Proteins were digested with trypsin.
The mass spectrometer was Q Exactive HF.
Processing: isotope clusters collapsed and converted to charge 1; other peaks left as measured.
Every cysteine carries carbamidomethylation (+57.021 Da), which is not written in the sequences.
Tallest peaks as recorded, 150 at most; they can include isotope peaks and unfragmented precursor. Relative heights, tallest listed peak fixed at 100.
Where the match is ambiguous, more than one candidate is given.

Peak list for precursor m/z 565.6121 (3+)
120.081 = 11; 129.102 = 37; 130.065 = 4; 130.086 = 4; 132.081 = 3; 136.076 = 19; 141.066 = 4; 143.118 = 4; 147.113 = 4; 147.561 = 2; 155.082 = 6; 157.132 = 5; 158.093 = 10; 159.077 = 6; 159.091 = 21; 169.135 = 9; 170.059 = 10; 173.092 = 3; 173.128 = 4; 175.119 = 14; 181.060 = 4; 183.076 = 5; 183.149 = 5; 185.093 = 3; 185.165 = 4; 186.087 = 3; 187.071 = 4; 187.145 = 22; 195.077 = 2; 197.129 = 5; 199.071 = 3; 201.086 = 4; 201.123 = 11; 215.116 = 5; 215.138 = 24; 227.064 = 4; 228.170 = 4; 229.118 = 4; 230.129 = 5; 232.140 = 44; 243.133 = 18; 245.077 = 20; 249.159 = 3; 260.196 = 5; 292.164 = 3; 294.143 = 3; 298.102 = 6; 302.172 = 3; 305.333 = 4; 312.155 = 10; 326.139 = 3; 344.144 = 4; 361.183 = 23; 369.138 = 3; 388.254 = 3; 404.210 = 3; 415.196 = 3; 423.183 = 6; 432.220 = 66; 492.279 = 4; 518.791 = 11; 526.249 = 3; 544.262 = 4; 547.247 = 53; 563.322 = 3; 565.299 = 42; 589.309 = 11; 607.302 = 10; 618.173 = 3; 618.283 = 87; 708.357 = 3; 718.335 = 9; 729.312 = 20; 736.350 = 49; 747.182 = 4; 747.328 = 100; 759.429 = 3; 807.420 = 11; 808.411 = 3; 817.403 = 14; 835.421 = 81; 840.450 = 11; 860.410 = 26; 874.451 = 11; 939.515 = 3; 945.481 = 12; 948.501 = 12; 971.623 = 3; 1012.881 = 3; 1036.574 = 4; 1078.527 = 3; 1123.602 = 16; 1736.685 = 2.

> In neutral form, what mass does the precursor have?
1693.814 Da. Working: subtract the proton mass 1.00728 from the m/z, then multiply by 3.

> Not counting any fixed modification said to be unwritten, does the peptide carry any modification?
None to report.

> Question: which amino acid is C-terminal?
R, that is, arginine.

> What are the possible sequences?
KYSIDEVIEADAEGR
Assignment confidence: almost certain, 99%
Lower-ranked matches: nothing close

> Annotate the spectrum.
y7	747.328
y6	618.283
b7	835.421
y4	432.220
y5	547.247
b6	736.350
y2	232.140
y8	860.410
int. IE-CO	215.138
y3	361.183
y7-H2O	729.312
int. DE	245.077
Y immonium	136.076
int. IE	243.133
y1	175.119
b7-H2O	817.403
b8	948.501
a7	807.420
int. SI	201.123
y1-NH3	158.093
b5	607.302
b6-H2O	718.335
int. AD-CO	159.077
int. EA-H2O	183.076
y2-NH3	215.116
int. SI-CO	173.128
int. EA	201.086
int. AD	187.071
int. DE-H2O	227.064
int. ID	229.118
int. DEV	344.144
b4	492.279
a6	708.357
b2	292.164
y4-NH3	415.196
int. EA-CO	173.092

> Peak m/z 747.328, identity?
The identity of the m/z 747.328 peak is y7: the last 7 residues (EADAEGR), charge 1+.

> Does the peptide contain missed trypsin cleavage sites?
1 in total, after K1.

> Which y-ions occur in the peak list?
y1, y2, y3, y4, y5, y6, y7 and y8.

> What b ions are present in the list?
b2, b4, b5, b6, b7 and b8.